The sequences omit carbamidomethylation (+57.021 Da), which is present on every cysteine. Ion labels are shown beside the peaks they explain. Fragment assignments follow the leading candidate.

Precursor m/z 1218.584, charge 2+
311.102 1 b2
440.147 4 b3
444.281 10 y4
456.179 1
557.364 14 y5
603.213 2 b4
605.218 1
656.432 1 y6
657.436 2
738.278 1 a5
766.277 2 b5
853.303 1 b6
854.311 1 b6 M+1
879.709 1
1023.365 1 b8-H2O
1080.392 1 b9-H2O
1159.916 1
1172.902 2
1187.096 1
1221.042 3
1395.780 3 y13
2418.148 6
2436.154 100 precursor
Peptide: M(+15.99)YEYYSTSGPQENTLVLPLSK (90%)
Modified residues: oxidation on M1
Elemental formula: C109H166N24O37S
Intensity explained: 89%
Bond coverage: 9 of 20
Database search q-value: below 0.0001
Measured neutral mass: 2435.153 Da
Order not fixed by the main ion series: M1-Y2, T7-S8, G9-L15, P18-K21

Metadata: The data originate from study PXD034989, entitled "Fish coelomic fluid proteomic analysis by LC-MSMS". The study characterises the proteome of rainbow trout coelomic fluid and looks for proteins that explain why salmonid eggs stay viable after ovulation. Coelomic fluid from three salmonid species was compared with ovarian fluid from non-salmonid fishes. Rainbow trout coelomic fluid was also fractionated by gel filtration and anion exchange, and the fractions that preserved egg viability were analysed. The peptides come from proteins digested with trypsin. Acquisition was done on timsTOF Pro.